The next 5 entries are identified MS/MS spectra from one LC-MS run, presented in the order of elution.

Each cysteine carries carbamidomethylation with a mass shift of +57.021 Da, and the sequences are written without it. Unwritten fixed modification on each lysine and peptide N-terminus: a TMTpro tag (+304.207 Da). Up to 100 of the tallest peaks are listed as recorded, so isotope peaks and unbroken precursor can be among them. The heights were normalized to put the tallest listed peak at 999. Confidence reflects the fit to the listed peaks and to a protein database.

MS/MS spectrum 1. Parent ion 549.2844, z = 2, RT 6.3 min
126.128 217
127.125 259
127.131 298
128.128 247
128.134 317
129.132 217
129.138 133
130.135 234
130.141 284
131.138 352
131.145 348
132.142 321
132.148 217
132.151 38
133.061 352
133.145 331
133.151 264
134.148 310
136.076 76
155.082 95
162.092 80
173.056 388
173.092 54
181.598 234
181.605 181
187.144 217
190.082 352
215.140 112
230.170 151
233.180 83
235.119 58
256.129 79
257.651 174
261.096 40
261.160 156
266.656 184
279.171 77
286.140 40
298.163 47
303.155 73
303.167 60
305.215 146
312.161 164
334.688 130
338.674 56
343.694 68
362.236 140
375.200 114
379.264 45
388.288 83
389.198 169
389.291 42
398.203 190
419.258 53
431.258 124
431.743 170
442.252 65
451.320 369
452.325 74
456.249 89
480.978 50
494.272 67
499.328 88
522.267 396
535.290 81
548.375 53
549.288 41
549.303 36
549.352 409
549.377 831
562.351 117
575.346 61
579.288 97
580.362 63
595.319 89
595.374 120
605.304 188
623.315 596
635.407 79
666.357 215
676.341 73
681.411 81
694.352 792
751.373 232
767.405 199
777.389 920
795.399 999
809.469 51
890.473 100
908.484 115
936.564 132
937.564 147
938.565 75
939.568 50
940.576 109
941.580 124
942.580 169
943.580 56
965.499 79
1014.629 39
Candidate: GCTATLGN (very strong)
Mods: only the fixed ones; Formula: C38[13C]7H77N11[15N]2O16S; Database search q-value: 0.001; Precursor neutral mass: 1096.554 Da
Labelled peaks:
| m/z | ion |
|---|---|
| 795.399 | b5 |
| 777.389 | b5-H2O |
| 694.352 | b4 |
| 623.315 | b3 |
| 522.267 | b2 |
| 173.056 | y2-NH3 |
| 190.082 | y2 |
| 131.138 | tag reporter |
| 131.145 | tag reporter |
| 133.145 | tag reporter |
| 132.142 | tag reporter |
| 128.134 | tag reporter |
| 134.148 | tag reporter |
| 127.131 | tag reporter |
| 130.141 | tag reporter |
| 133.151 | tag reporter |
| 127.125 | tag reporter |
| 128.128 | tag reporter |
| 130.135 | tag reporter |
| 187.144 | int. TL-CO |
| 126.128 | tag reporter |
| 129.132 | tag reporter |
| 132.148 | tag reporter |
| 666.357 | a4 |
| 767.405 | a5 |
| 605.304 | b3-H2O |
| 305.215 | whole tag |
| 362.236 | b1 |
| 129.138 | tag reporter |
| 908.484 | b6 |
| 215.140 | int. TL |
| 890.473 | b6-H2O |
| 155.082 | int. TA-H2O |
| 595.319 | a3 |
| 965.499 | b7 |
| 676.341 | b4-H2O |
| 494.272 | a2 |
| 303.167 | y3 |
| 173.092 | int. TA |
| 286.140 | y3-NH3 |
| 132.151 | tag reporter |

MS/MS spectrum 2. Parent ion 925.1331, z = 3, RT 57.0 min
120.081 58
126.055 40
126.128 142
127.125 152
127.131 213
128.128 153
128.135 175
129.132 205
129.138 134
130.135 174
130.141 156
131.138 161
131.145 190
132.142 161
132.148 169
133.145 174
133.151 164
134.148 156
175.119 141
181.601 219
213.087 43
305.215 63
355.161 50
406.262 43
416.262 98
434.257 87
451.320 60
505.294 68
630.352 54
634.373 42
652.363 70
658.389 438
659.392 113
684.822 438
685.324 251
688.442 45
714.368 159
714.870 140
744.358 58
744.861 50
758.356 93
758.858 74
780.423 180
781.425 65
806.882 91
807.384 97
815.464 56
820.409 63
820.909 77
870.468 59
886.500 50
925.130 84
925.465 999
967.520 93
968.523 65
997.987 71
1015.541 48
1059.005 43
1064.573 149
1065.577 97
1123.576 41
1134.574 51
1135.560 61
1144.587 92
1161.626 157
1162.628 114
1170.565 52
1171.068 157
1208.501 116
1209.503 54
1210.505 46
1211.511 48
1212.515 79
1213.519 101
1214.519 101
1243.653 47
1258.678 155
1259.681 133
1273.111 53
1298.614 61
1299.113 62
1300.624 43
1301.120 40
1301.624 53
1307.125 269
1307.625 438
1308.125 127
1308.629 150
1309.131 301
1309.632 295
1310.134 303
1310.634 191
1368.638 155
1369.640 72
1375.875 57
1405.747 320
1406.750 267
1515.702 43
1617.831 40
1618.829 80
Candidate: EAFQPQEPDFPPPPPDLEQLR and a sodium ion in place of a proton (+21.982 Da), position not fixed by the fragments (strong)
Precursor neutral mass: 2772.377 Da
Labelled peaks:
| m/z | ion |
|---|---|
| 658.389 | y5 |
| 1405.747 | y12 |
| 1406.750 | y12 iso1 |
| 127.131 | tag reporter |
| 129.132 | tag reporter |
| 131.145 | tag reporter |
| 780.423 | b4 |
| 128.135 | tag reporter |
| 130.135 | tag reporter |
| 133.145 | tag reporter |
| 132.148 | tag reporter |
| 133.151 | tag reporter |
| 131.138 | tag reporter |
| 132.142 | tag reporter |
| 1161.626 | y10 |
| 130.141 | tag reporter |
| 134.148 | tag reporter |
| 1258.678 | y11 |
| 1368.638 | b9 |
| 128.128 | tag reporter |
| 127.125 | tag reporter |
| 1064.573 | y9 |
| 126.128 | tag reporter |
| 175.119 | y1 |
| 129.138 | tag reporter |
| 1259.681 | y11 iso1 |
| 1162.628 | y10 iso1 |
| 659.392 | y5 iso1 |
| 416.262 | y3 |
| 1065.577 | y9 iso1 |
| 967.520 | y8 |
| 434.257 | b1 |
| 925.130 | prec³⁺ |
| 1369.640 | b9 iso1 |
| 652.363 | b3 |
| 505.294 | b2 |
| 968.523 | y8 iso1 |
| 781.425 | b4 iso1 |
| 305.215 | whole tag |
| 870.468 | y7 |
| 120.081 | Imm-F |
| 1170.565 | y20²⁺ |
| 406.262 | a1 |
| 1515.702 | b10 |
| 1617.831 | y14 |

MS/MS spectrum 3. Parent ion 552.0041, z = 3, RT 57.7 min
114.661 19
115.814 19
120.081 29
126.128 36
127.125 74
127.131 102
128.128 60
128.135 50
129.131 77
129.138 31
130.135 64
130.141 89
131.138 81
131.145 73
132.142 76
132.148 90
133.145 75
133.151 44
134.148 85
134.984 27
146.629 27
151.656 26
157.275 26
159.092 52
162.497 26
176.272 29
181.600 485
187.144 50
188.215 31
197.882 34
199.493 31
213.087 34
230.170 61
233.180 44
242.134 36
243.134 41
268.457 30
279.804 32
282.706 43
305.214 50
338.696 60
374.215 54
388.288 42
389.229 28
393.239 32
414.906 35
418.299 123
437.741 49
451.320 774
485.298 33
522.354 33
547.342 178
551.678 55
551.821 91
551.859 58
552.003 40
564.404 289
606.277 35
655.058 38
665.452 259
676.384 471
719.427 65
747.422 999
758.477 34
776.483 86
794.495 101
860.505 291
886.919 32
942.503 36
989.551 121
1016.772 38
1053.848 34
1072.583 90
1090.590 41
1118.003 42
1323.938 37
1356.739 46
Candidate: LEEALETLK (very strong)
Mods: only the fixed ones; Formula: C62[13C]14H130N12[15N]4O23; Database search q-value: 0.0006; Precursor neutral mass: 1652.990 Da
Labelled peaks:
| m/z | ion |
|---|---|
| 747.422 | b4 |
| 451.320 | y1 |
| 676.384 | b3 |
| 860.505 | b5 |
| 564.404 | y2 |
| 665.452 | y3 |
| 547.342 | b2 |
| 418.299 | b1 |
| 989.551 | b6 |
| 127.131 | tag reporter |
| 794.495 | y4 |
| 1072.583 | b7-H2O |
| 132.148 | tag reporter |
| 130.141 | tag reporter |
| 776.483 | y4-H2O |
| 134.148 | tag reporter |
| 131.138 | tag reporter |
| 129.131 | tag reporter |
| 132.142 | tag reporter |
| 133.145 | tag reporter |
| 127.125 | tag reporter |
| 131.145 | tag reporter |
| 719.427 | a4 |
| 130.135 | tag reporter |
| 128.128 | tag reporter |
| 305.214 | whole tag |
| 128.135 | tag reporter |
| 133.151 | tag reporter |
| 282.706 | y2²⁺ |
| 1090.590 | b7 |
| 243.134 | int. LE |
| 552.003 | prec³⁺ |
| 126.128 | tag reporter |
| 129.138 | tag reporter |

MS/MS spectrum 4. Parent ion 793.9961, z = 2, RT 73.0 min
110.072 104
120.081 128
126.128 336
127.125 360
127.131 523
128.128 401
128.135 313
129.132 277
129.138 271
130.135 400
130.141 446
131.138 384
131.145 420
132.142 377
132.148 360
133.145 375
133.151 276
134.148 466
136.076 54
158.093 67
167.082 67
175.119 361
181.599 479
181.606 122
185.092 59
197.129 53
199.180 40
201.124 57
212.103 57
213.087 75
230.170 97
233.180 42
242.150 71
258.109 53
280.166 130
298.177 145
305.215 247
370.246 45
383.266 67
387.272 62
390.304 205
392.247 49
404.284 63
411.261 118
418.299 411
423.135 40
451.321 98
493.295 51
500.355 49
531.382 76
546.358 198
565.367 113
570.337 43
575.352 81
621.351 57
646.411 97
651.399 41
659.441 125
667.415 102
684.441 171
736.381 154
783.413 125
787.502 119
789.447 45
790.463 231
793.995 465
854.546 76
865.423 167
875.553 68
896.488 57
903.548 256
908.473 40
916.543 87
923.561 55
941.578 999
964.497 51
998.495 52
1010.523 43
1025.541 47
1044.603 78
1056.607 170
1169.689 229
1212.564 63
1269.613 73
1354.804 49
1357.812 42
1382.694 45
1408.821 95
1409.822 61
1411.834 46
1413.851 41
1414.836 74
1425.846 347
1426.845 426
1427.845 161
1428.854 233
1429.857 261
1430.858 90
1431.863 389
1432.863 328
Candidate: LLDSGLPSLLVR (very strong)
Mods: only the fixed ones; Formula: C66[13C]7H128N16[15N]2O20; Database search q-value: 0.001; Precursor neutral mass: 1585.978 Da
Labelled peaks:
| m/z | ion |
|---|---|
| 941.578 | y9 |
| 127.131 | tag reporter |
| 134.148 | tag reporter |
| 793.995 | prec²⁺ |
| 130.141 | tag reporter |
| 131.145 | tag reporter |
| 418.299 | b1 |
| 128.128 | tag reporter |
| 130.135 | tag reporter |
| 131.138 | tag reporter |
| 132.142 | tag reporter |
| 133.145 | tag reporter |
| 175.119 | y1 |
| 132.148 | tag reporter |
| 127.125 | tag reporter |
| 126.128 | tag reporter |
| 128.135 | tag reporter |
| 129.132 | tag reporter |
| 133.151 | tag reporter |
| 129.138 | tag reporter |
| 903.548 | b6 |
| 305.215 | whole tag |
| 790.463 | b5 |
| 1169.689 | y11 |
| 390.304 | a1 |
| 684.441 | y6 |
| 1056.607 | y10 |
| 298.177 | int. LPS |
| 280.166 | int. LPS-H2O |
| 411.261 | int. LPSL |
| 667.415 | y6-NH3 |
| 646.411 | b3 |
| 531.382 | b2 |
| 854.546 | y8 |
| 875.553 | a6 |
| 158.093 | y1-NH3 |
| 387.272 | y3 |
| 923.561 | y9-H2O |
| 500.355 | y4 |
| 370.246 | y3-NH3 |

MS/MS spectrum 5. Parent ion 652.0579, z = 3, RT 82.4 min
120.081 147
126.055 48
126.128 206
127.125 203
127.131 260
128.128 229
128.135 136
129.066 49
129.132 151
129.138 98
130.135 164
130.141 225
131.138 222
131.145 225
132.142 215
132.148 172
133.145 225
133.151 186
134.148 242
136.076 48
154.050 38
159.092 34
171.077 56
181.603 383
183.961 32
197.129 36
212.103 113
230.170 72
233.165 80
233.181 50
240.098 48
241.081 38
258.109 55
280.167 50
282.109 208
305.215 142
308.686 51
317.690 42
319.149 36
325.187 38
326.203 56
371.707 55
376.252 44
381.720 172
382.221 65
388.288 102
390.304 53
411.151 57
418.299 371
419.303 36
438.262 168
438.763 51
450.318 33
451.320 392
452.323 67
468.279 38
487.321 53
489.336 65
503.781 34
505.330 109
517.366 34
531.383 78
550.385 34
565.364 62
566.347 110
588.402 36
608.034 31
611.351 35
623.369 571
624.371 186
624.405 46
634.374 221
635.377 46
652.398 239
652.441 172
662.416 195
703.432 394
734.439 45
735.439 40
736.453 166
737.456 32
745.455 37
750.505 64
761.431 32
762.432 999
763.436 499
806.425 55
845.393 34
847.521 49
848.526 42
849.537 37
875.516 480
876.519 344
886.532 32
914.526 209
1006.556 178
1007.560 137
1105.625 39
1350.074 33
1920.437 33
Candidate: ISEQIMVLLGDK (very strong)
Mods: only the fixed ones; Formula: C75[13C]14H154N16[15N]4O25S; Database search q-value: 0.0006; Precursor neutral mass: 1953.152 Da
Labelled peaks:
| m/z | ion |
|---|---|
| 762.432 | b4 |
| 623.369 | y3 |
| 763.436 | b4 iso1 |
| 875.516 | b5 |
| 451.320 | y1 |
| 418.299 | b1 |
| 876.519 | b5 iso1 |
| 127.131 | tag reporter |
| 134.148 | tag reporter |
| 128.128 | tag reporter |
| 131.145 | tag reporter |
| 130.141 | tag reporter |
| 133.145 | tag reporter |
| 131.138 | tag reporter |
| 634.374 | b3 |
| 132.142 | tag reporter |
| 126.128 | tag reporter |
| 127.125 | tag reporter |
| 624.371 | y3 iso1 |
| 133.151 | tag reporter |
| 1006.556 | b6 |
| 132.148 | tag reporter |
| 736.453 | y4 |
| 130.135 | tag reporter |
| 129.132 | tag reporter |
| 305.215 | whole tag |
| 1007.560 | b6 iso1 |
| 128.135 | tag reporter |
| 566.347 | y2 |
| 505.330 | b2 |
| 129.138 | tag reporter |
| 452.323 | y1 iso1 |
| 258.109 | int. EQ |
| 487.321 | b2-H2O |
| 390.304 | a1 |
| 847.521 | a5 |
| 240.098 | int. EQ-H2O |
| 635.377 | b3 iso1 |
| 734.439 | a4 |
| 848.526 | a5 iso1 |
| 735.439 | a4 iso1 |
| 1105.625 | b7 |
| 849.537 | a5 iso2 |
| 419.303 | b1 iso1 |
| 737.456 | y4 iso1 |

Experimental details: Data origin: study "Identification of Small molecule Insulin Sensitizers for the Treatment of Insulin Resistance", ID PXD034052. Material from Mus musculus was analysed. Sample conditions: multiplex: pooled TMTpro-16plex channels of mixed experimental conditions. Digestion protease: trypsin. Instrument: Orbitrap Eclipse, HCD.